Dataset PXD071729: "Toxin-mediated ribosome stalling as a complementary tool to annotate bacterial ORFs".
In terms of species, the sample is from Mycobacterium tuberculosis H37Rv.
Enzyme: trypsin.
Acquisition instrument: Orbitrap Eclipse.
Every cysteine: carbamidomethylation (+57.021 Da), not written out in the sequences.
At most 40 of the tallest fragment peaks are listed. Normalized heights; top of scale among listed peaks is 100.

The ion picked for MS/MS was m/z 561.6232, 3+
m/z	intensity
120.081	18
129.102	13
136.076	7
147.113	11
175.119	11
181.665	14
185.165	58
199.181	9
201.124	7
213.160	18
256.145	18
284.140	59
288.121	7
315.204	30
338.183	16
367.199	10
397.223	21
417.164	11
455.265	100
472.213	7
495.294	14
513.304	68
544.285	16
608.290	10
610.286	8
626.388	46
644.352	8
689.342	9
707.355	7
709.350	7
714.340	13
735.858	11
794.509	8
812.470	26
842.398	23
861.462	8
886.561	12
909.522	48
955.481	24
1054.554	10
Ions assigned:
175.119 y1
185.165 a2
213.160 b2
288.121 internal-TDA
417.164 internal-TDAE
472.213 y3
714.340 y5
735.858 y12++
842.398 y6
955.481 y7
1054.554 y8
Match: LVTDAEVLQEICHR
Conf.: very high
Close rivals: -
Chemical formula: C71H119N21O24S | From protein: Ribonuclease VapC13 (vapC13, P9WFA1) | Protein positions: 37-50
Apparently also in the isolation window: VLPWIPTPAK (2+, m/z 561.34): y1 147.113, y3 315.204, y5 513.304, y6 626.388, y7 812.470, y8 909.522